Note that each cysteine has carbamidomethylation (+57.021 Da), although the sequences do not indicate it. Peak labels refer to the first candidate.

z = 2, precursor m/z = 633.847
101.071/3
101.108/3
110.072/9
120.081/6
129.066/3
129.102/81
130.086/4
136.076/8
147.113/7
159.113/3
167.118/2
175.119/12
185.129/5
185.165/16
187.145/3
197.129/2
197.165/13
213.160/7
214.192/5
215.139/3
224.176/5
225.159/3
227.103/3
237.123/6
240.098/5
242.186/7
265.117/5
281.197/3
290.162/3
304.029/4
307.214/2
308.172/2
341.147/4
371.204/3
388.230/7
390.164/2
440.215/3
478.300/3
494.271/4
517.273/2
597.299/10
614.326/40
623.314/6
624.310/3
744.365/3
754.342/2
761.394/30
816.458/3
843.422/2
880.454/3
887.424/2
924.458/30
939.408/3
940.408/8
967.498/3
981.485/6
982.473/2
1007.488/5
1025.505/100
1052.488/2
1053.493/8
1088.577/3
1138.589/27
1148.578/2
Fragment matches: 101.108 (a1), 120.081 (Imm-F), 136.076 (Imm-Y), 175.119 (y1), 187.145 (int IT-CO), 197.129 (int IT-H2O), 214.192 (a2), 215.139 (int IT), 224.176 (b2-H2O), 225.159 (b2-NH3), 227.103 (int PE), 237.123 (int TY-CO), 242.186 (b2), 265.117 (int TY), 341.147 (int PEN), 371.204 (y3-NH3), 388.230 (y3), 440.215 (int PENV), 517.273 (y4), 597.299 (y5-NH3), 614.326 (y5), 744.365 (y6-NH3), 761.394 (y6), 924.458 (y7), 1007.488 (y8-H2O), 1025.505 (y8), 1138.589 (y9)
Candidate: KITYFPENVR (confident, 99%)
Modified residues: none
Calculated monoisotopic mass: 1265.6768 Da
Matched intensity: 58%
Bonds covered: 8 of 9
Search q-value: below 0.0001

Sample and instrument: The sample derives from Helicobacter cinaedi CCUG 18818 = ATCC BAA-847. Protease: trypsin. The measurements were made on Q Exactive HF.